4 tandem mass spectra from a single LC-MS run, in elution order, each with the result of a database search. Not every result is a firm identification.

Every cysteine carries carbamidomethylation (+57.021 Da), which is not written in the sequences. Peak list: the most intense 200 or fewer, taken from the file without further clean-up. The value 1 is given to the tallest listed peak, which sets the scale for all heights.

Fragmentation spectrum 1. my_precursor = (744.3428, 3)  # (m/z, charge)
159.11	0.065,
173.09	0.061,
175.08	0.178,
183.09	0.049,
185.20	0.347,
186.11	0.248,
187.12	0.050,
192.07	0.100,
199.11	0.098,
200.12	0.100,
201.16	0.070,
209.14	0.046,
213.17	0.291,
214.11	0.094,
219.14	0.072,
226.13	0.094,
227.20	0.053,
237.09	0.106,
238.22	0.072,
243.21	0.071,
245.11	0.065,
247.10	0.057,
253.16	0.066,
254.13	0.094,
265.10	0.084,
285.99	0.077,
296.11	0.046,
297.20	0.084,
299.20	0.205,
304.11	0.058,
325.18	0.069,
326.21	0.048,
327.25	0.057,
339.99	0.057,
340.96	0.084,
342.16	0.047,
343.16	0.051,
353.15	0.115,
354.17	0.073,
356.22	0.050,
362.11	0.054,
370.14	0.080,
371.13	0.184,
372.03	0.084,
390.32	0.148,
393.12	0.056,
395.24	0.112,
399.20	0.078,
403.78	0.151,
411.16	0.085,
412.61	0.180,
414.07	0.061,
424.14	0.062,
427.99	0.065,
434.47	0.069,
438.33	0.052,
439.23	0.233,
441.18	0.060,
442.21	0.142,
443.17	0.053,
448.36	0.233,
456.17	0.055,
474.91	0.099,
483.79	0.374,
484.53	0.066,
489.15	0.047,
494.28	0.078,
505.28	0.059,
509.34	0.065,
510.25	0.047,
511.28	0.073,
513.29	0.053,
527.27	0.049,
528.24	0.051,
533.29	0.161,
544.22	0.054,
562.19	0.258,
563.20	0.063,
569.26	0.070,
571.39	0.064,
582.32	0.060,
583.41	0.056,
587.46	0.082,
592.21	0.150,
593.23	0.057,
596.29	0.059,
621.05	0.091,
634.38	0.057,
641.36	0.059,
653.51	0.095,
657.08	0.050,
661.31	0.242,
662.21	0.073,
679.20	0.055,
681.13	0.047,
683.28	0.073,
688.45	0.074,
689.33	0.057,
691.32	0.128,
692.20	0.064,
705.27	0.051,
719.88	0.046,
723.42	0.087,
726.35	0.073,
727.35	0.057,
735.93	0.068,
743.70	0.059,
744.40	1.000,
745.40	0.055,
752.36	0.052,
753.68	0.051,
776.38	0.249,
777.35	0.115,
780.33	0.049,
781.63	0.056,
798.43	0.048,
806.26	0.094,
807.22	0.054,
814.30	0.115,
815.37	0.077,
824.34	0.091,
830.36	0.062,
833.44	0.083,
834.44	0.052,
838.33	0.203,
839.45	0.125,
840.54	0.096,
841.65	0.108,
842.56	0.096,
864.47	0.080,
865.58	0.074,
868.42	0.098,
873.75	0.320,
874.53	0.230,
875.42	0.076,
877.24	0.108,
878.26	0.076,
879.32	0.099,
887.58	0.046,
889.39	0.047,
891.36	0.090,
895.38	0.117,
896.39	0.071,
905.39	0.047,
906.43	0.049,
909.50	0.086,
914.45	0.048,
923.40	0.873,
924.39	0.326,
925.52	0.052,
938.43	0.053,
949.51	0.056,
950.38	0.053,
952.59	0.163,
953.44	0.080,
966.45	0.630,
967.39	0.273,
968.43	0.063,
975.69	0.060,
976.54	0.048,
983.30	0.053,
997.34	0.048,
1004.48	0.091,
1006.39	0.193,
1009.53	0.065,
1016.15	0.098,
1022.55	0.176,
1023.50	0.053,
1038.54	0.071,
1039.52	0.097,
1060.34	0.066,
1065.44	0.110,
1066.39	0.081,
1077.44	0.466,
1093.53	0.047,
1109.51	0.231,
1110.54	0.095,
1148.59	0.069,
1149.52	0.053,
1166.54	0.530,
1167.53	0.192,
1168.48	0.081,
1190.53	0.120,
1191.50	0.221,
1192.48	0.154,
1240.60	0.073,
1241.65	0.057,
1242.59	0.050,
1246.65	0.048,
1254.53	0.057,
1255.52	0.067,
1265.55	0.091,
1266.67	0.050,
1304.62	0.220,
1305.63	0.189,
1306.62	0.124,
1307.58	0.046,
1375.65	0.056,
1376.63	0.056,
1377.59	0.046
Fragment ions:
- y(1) +R, 175.08
- y(6), 661.31
- y(7) +D, 776.38
- y(8) +F, 923.40
- y(9) +V, 1022.55
- y(10) +S, 1109.51
- y(11) +G, 1166.54
- y(12) +V, 1265.55
- y(20)++, 1009.53
- b(8), 824.34
- b(8)++, 412.61
- b(9) +A, 895.38
- b(9)++, 448.36
- b(10) +A, 966.45
- b(10)++, 483.79
- b(11) +V, 1065.44
- b(11)++, 533.29
- y(3)-H2O, 343.16
- y(5)-H2O, 544.22
- y(8)-H2O, 905.39
- y(8)-NH3, 906.43
- y(9)-H2O, 1004.48
- b(3)-H3PO4, 297.20
- b(5)-H3PO4, 411.16
- b(7)-H2O, 705.27
- b(8)-H3PO4, 726.35
- b(8)-H2O, 806.26
- b(9)-H3PO4++, 399.20
- b(10)-H3PO4, 868.42
- b(13)-H2O, 1191.50
- y(5) or b(12)++, 562.19
- y(6) iso1, 662.21
- y(7) iso1, 777.35
- b(8)-H2O iso1, 807.22
- b(9) iso1, 896.39
- y(8) iso1, 924.39
- b(10) iso1, 967.39
- y(9) iso1, 1023.50
- b(11) iso1, 1066.39
- y(10) iso1, 1110.54
- y(11) iso1, 1167.53
- b(13)-H2O iso1, 1192.48
- y(12) iso1, 1266.67
Candidates, best first: {"RGT(+79.97)GGVDTAAVGSVFDVSNADR": 0.90}

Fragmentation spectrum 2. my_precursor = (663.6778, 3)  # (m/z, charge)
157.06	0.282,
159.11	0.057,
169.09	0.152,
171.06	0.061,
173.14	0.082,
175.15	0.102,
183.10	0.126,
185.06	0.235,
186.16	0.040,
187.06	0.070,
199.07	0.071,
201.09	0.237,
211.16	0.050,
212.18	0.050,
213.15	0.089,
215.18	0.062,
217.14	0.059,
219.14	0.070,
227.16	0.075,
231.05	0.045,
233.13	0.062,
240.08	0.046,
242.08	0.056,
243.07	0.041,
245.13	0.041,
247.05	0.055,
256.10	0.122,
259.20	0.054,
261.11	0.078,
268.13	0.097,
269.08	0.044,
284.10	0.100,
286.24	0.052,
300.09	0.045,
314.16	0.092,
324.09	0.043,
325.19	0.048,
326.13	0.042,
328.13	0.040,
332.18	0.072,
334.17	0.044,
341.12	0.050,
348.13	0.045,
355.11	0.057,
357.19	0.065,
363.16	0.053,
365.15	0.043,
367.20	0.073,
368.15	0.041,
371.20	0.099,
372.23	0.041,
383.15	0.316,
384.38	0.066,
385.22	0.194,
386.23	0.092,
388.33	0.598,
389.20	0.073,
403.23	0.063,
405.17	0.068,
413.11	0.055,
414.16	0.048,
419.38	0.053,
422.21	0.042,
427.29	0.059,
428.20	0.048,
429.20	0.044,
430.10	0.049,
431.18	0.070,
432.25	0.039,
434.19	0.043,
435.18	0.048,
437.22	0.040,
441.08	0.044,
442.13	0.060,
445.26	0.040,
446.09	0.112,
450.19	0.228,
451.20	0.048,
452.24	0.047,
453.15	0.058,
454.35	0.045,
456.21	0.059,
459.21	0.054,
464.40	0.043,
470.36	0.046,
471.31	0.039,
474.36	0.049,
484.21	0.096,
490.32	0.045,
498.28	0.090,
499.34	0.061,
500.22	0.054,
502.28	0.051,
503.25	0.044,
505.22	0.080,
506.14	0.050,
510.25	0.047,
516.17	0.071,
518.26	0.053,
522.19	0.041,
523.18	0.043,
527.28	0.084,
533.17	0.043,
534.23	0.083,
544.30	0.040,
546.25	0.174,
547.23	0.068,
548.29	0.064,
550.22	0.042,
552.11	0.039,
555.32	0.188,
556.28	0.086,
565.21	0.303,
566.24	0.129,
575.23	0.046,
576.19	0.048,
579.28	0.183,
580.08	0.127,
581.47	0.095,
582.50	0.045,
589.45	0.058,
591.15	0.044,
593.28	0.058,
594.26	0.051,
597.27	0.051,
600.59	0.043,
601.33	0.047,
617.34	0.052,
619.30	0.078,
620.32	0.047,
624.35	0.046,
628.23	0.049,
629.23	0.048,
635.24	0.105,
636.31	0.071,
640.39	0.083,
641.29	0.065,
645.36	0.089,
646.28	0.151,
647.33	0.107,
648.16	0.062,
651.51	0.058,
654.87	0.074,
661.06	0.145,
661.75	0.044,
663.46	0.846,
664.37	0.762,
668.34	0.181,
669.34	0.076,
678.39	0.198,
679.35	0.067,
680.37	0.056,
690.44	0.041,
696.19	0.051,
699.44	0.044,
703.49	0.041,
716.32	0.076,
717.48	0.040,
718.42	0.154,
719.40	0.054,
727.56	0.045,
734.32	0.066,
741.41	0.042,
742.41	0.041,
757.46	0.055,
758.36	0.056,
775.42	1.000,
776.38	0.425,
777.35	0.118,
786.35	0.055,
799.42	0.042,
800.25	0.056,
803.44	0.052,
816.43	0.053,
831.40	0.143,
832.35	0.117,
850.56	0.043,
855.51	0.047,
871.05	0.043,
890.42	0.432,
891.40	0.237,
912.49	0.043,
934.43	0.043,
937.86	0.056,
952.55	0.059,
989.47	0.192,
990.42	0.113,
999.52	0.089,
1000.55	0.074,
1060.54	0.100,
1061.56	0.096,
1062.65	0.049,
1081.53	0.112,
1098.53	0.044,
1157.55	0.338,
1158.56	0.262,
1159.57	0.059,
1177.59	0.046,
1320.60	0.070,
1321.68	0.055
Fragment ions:
- y(1) +R, 175.15
- y(3) +TS, 363.16
- y(4) +S, 450.19
- y(5) +D, 565.21
- y(6) +L, 678.39
- y(7) +P, 775.42
- y(7)++, 388.33
- y(8) +D, 890.42
- y(9) +V, 989.47
- y(10) +A, 1060.54
- y(11) +P, 1157.55
- y(11)++, 579.28
- y(12) +Y, 1320.60
- y(12)++, 661.06
- b(2) +AI, 185.06
- b(3) +A, 256.10
- b(4) +E, 385.22
- b(5) +L, 498.28
- b(6) +G, 555.32
- b(7) +I, 668.34
- b(8) +Y, 831.40
- b(10) +PA, 999.52
- b(11) +V, 1098.53
- a(6), 527.28
- a(7), 640.39
- y(1)-H2O or a(2), 157.06
- y(4) iso1, 451.20
- b(6) iso1, 556.28
- y(5) iso1, 566.24
- b(7) iso1, 669.34
- y(6) iso1, 679.35
- y(7) iso1, 776.38
- y(8) iso1, 891.40
- y(9) iso1, 990.42
- y(11) iso1, 1158.56
- y(12) iso1, 1321.68
Candidates, best first: {"AIAELGIYPAVDPLDSTSR via the M+1 peak": 0.70}

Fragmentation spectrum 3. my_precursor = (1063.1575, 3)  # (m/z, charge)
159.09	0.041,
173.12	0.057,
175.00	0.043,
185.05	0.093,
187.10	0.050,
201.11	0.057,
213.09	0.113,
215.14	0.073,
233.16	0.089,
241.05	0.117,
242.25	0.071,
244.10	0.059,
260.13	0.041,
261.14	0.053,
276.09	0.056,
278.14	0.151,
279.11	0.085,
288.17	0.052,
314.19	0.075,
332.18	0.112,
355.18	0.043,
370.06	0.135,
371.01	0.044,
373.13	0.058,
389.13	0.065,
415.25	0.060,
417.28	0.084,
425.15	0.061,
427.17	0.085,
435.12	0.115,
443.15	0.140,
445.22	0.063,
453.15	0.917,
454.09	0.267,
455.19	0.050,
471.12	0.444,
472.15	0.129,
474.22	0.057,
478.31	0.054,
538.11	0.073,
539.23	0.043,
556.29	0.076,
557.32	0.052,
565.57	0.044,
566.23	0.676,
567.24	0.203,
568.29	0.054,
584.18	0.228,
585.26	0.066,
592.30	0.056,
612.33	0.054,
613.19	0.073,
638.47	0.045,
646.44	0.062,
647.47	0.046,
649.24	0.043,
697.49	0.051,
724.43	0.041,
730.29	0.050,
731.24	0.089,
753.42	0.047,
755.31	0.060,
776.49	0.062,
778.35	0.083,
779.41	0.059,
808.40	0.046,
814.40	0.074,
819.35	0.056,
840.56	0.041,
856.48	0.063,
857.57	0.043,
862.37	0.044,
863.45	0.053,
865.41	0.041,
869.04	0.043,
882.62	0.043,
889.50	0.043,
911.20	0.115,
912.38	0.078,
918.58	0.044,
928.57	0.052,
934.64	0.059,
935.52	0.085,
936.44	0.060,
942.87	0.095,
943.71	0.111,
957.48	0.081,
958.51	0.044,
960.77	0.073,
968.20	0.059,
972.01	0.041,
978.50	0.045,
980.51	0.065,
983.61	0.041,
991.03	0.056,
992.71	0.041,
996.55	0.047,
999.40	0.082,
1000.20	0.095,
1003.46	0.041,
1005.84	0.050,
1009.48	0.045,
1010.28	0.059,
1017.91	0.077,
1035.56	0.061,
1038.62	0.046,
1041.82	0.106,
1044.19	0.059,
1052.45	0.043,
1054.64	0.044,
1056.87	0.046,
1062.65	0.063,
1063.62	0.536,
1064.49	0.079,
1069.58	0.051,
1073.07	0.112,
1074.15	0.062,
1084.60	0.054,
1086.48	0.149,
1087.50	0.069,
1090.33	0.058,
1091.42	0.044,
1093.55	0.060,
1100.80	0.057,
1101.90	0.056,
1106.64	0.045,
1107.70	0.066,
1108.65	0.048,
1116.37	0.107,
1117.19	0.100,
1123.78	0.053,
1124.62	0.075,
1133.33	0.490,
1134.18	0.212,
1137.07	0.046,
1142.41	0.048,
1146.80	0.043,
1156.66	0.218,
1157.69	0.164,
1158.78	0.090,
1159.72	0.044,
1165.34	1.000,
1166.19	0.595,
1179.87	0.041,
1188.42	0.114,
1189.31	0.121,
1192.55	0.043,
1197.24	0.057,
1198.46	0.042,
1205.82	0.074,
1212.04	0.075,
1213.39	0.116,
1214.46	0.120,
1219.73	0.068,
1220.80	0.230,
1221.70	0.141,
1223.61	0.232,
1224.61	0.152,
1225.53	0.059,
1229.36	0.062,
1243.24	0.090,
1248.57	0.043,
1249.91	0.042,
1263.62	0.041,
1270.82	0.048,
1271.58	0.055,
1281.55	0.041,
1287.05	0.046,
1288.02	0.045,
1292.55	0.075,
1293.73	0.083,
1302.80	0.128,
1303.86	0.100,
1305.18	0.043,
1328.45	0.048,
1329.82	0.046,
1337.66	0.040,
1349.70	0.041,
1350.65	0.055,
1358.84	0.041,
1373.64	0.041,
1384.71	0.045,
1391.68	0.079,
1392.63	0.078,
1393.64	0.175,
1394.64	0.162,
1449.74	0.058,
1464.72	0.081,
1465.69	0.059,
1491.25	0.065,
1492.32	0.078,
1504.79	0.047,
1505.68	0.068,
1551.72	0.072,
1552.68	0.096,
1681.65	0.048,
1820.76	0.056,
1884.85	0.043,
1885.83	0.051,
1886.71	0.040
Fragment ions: nothing assigned
Candidates, best first: unidentified

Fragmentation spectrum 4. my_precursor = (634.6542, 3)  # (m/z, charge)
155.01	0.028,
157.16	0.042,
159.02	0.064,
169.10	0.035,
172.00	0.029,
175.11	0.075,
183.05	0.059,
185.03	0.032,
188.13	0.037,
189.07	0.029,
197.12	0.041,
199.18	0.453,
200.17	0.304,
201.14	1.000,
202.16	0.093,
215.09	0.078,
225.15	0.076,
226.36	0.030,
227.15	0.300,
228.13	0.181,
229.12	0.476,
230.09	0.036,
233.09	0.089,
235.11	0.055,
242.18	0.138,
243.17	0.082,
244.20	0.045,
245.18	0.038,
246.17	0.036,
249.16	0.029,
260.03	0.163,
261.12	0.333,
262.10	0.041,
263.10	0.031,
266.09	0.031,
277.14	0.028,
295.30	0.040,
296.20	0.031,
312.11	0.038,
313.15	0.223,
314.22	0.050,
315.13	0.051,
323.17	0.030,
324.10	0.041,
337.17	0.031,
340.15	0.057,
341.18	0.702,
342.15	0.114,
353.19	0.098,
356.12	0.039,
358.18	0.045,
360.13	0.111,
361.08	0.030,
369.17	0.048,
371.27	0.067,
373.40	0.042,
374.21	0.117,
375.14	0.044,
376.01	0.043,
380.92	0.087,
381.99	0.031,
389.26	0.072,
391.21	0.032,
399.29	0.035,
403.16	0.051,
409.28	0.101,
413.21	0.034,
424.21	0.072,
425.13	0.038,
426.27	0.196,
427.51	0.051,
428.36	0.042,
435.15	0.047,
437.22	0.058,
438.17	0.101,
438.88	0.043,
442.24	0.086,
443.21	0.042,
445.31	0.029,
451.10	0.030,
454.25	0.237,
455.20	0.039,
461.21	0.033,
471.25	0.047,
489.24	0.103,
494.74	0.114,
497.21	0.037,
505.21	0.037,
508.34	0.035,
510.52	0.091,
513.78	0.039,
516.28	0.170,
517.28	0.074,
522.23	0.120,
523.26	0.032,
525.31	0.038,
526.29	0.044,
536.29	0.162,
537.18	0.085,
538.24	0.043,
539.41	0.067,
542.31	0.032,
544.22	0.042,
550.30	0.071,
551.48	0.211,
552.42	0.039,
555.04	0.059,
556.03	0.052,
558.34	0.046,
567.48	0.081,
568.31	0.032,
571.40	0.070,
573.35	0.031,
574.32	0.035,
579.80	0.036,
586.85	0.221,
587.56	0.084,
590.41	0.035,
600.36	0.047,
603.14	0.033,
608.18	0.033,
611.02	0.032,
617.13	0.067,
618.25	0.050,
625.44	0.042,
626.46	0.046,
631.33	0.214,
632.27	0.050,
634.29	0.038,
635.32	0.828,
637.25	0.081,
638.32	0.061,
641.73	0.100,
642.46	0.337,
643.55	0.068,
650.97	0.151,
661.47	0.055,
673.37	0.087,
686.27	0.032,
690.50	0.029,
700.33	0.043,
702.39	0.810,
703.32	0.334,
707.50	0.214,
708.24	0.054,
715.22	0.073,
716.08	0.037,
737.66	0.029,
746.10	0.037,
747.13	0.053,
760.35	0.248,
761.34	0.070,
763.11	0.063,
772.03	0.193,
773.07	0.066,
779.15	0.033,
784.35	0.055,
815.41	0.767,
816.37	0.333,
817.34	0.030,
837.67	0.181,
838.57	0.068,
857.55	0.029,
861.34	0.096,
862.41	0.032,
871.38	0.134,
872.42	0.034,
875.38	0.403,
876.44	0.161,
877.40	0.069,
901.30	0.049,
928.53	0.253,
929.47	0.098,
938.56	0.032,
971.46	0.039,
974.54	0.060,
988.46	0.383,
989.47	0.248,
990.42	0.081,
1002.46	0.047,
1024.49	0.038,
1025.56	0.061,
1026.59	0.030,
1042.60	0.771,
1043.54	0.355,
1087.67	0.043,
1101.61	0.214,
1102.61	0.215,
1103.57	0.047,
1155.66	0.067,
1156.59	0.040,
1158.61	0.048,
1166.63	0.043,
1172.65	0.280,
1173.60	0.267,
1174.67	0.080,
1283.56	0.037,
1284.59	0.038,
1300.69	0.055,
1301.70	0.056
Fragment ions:
- y(2) +AR(+14.02), 260.03
- y(3) +E, 389.26
- y(4) +F, 536.29
- y(5) +H, 673.37
- y(6) +S, 760.35
- y(6)++, 380.92
- y(7) +D, 875.38
- y(7)++, 438.17
- y(8) +I, 988.46
- y(8)++, 494.74
- y(9) +L, 1101.61
- y(9)++, 551.48
- y(10) +A, 1172.65
- y(10)++, 586.85
- y(11) +Q, 1300.69
- y(11)++, 650.97
- y(12)++ +L, 707.50
- y(13)++ +E, 772.03
- y(14)++ +M, 837.67
- b(2) +DL, 229.12
- b(3) +M, 360.13
- b(4) +E, 489.24
- y(2)-H2O, 242.18
- a(2), 201.14
- b(3) iso1, 361.08
- y(6) iso1, 761.34
- y(7) iso1, 876.44
- y(8) iso1, 989.47
Candidates, best first: {"DLMELQALIDSHFEAR(+14.02)": 0.50, "DLMELQALIDSHFE(+14.02)AR": 0.30}

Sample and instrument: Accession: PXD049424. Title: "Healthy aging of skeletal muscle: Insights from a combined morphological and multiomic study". This one is from Homo sapiens. The sample: material: skeletal muscle biopsy; clinical group: healthy (no neuromuscular disorder); extract: whole tissue protein lysate, tryptic digest. For digestion, trypsin was used. The measurements used Orbitrap Fusion Lumos as the mass spectrometer and HCD for fragmentation. Fragments were measured at unit resolution, so match them within 0.5 m/z.